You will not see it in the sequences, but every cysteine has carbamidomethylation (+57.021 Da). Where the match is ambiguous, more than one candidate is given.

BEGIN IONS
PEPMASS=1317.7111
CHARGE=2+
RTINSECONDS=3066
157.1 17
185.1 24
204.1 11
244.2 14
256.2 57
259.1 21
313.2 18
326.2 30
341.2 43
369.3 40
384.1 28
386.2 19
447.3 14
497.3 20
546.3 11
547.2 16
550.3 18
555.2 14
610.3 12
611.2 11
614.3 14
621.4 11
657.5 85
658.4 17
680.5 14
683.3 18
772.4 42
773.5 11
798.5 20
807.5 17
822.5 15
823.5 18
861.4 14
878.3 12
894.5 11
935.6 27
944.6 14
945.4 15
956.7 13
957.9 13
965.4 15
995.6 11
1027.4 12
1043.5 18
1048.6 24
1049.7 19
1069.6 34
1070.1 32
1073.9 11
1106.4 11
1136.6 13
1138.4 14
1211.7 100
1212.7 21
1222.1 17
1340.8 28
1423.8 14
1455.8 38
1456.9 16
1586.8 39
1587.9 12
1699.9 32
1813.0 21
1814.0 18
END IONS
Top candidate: ALAIQPEVLLMDEPASALDPIATQK
Probability: 0.99
Modifications: none; Chemical formula: C117H196N28O38S; Mass error: +3.4 ppm; Cleavages seen: 14 of 24; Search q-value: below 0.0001; Protein: Phosphate ABC transporter, ATPase subunit (Nmar_0483, A9A193); Protein positions: 187-211; Residues whose order the peaks leave open: A1-L2, P6-V8, P14-A15, S16-L18, P20-I21, A22-K25
Assignments: 1211.7: y12, 657.5: y6, 256.2: b3, 341.2: a4, 772.4: y7, 369.3: b4, 1586.8: y15, 1455.8: y14, 1069.6: y20 2+, 1699.9: y16, 1340.8: y13, 935.6: b9, 185.1: b2, 1048.6: b10, 1813.0: y17, 1212.7: y12 iso1, 497.3: b5, 1049.7: b10 iso1, 1043.5: y10, 1814.0: y17 iso1, 658.4: y6 iso1, 157.1: a2, 1456.9: y14 iso1, 822.5: b8, 1423.8: b13, 447.3: y4, 956.7: y9 or y18 2+, 1587.9: y15 iso1, 773.5: y7 iso1

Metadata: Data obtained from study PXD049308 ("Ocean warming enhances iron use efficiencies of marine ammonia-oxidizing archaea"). This one is from Nitrosopumilus maritimus SCM1. Conditions of this sample: strain: SCM1; material: whole cells; medium: trace metal clean medium with 1 mM ammonia. Proteins were digested with trypsin. Tandem mass spectra were obtained on Orbitrap Fusion. The fragment scans are low resolution (about ±0.5 m/z).